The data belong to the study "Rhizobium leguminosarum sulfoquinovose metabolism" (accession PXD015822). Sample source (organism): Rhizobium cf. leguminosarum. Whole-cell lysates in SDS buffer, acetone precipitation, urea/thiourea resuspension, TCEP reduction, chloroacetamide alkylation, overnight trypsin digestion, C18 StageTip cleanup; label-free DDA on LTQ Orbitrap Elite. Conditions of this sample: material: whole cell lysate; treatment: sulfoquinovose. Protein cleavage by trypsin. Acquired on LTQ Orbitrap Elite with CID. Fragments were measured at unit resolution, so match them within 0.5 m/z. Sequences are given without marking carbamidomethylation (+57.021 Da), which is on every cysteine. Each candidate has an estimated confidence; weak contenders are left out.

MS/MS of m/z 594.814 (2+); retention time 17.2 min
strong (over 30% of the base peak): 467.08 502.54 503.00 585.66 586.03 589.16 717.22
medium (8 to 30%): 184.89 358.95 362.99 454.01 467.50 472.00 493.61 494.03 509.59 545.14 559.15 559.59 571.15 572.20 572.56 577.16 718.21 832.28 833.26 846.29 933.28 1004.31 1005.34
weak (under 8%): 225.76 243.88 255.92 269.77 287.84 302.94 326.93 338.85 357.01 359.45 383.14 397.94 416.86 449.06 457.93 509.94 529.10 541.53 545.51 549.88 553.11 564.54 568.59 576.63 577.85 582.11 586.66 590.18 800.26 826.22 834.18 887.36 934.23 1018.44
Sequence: ALATDKPETSR (confidence 99%)
Mods: none; Elemental formula: C49H85N15O19; Calculated monoisotopic mass: 1187.6146 Da; Share of listed intensity explained: 64%; Backbone bonds with an ion: 7 of 10; Precursor neutral mass: 1187.613 Da; Stretches of unproven order: P7-E8, T9-R11
What each peak is: y9 2+ (502.54), y5 (589.16), p-H2O 2+ (585.66), y6 (717.22), y8 2+ (467.08), y3 (362.99), y9-H2O 2+ (493.61), y7 (832.28), y9 (1004.31), b5 (472.00), y6 isotope (718.21), y8 (933.28), y10 2+ (559.15), b5-H2O (454.01), y9 isotope (1005.34), y7 isotope (833.26), a6 or y5-NH3 (572.20), y5-H2O (571.15), y6 2+ (358.95), b2 (184.89), y8 isotope (934.23), y5 isotope (590.18), b8 (826.22), b3 (255.92), b4 (357.01), b6-H2O (582.11)